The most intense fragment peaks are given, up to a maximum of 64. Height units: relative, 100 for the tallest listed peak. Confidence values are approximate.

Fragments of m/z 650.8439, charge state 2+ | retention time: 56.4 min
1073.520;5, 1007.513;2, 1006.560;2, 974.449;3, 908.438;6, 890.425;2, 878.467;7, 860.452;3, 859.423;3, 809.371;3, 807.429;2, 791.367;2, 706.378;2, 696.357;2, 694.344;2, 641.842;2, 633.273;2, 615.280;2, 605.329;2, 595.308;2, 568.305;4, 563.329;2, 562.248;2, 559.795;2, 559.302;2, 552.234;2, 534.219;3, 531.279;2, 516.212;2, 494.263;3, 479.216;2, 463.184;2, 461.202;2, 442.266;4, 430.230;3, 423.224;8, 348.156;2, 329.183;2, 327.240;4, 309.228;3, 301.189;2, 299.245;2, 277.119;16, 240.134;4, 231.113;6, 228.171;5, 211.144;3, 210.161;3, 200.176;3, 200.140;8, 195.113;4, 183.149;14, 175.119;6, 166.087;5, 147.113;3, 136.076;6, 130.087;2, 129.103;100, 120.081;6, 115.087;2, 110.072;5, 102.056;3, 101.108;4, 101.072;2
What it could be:
1) KVVDYTTAKEF | 0.99
Error: +1.7 ppm
Share of listed intensity explained: 40%
Bond coverage: 9 of 10
Species: Homo sapiens
Neutral mass: 1299.673 Da
Interpreted peaks: a1 101.108; E immonium 102.056; F immonium 120.081; Y immonium 136.076; y1 166.087; a2 200.176; b2-H2O 210.161; b2-NH3 211.144; b2 228.171; y2-H2O 277.119; a3 299.245; internal TAK 301.189; b3-H2O 309.228; b3 327.240; internal AKE 329.183; y3 423.224; internal TAKE 430.230; b4 442.266; y8-NH3 2+ 479.216; y4 494.263; b10-H2O 2+ 559.302; b10-NH3 2+ 559.795; b10 2+ 568.305; y5 595.308; b5 605.329; precursor-H2O 2+ 641.842; y6 696.357; b6 706.378; b7 807.429; y7 859.423; b8-H2O 860.452; b8 878.467; y8 974.449; b9 1006.560; y9 1073.520

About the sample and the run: The biological material was derived from Homo sapiens. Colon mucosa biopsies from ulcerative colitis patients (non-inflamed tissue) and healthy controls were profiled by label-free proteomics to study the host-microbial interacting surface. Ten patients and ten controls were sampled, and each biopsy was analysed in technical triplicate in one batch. Experimental condition: material: colon mucosa biopsy (sigmoid); clinical group: ulcerative colitis (non-inflamed tissue); method: nanoLC C18, Q Exactive Plus, positive DDA, label-free. Fragmentation method: HCD.